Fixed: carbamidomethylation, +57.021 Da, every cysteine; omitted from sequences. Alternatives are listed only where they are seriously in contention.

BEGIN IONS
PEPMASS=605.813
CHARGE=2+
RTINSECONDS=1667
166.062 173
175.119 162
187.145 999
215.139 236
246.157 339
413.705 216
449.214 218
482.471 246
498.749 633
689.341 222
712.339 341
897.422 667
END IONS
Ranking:
* TLVGQHEAEAR (99%)
Modifications: none; Formula: C50H83N17O18; Calculated mass: 1209.6102 Da; Share of listed intensity explained: 81%; Backbone bonds with an ion: 5 of 10; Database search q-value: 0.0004; From protein: Ubiquinone biosynthesis accessory factor UbiJ (ubiJ, Q9HUB9); Location: 169-179; Protein's organism: Pseudomonas aeruginosa; Measured neutral mass: 1209.611 Da; Residues whose order the peaks leave open: T1-L2, G4-Q5, H6-E9
Explained peaks: {"187.15": "a(2)", "897.42": "y(8)", "498.75": "y(9)(2+)", "712.34": "y(6)", "246.16": "y(2)", "215.14": "b(2)", "449.21": "y(8)(2+)", "175.12": "y(1)"}

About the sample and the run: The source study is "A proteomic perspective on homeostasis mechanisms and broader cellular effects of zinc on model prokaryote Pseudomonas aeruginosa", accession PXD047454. The sample material stems from Pseudomonas aeruginosa PAO1. The sample was digested using trypsin. These spectra were measured on Q Exactive.